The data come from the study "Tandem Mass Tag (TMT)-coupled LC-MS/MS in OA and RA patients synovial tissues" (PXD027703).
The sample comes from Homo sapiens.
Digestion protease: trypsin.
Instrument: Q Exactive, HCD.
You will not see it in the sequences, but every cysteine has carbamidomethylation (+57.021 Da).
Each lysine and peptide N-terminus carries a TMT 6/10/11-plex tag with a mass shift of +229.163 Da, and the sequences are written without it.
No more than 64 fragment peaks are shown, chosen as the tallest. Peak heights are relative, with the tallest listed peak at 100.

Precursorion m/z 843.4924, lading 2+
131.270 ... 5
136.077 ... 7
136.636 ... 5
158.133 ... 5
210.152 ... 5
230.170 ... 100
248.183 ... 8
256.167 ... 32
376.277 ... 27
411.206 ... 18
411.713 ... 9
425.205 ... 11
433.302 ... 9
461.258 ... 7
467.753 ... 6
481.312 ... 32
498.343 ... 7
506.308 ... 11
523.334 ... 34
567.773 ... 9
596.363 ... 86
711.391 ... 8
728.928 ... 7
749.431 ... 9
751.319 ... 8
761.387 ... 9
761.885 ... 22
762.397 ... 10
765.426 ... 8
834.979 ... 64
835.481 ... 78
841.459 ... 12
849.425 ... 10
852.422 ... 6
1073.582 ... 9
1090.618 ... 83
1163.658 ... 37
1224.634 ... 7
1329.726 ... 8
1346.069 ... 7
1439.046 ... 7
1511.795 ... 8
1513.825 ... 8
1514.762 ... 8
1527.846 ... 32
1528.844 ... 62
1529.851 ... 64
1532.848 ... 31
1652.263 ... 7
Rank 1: HRPELIDYGK (99%)
Mods: only the fixed ones
Elemental formula: C71[13C]8H126N18[15N]2O20
Matched intensity: 52%
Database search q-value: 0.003
Protein: Alpha-actinin-1 (ACTN1, P12814)
Residues: 186-195
Taxon: Homo sapiens
Observed mass: 1684.970 Da
Assigned peaks: 230.170 whole tag, 596.363 y3+, 1090.618 b7+, 835.481 precursor-NH3++ isotope, 834.979 precursor-NH3++, 1163.658 y8+, 523.334 b2+, 376.277 y1+, 506.308 b2-NH3+, 749.431 b4+, 433.302 y2+, 711.391 y4+, 136.077 immonium Y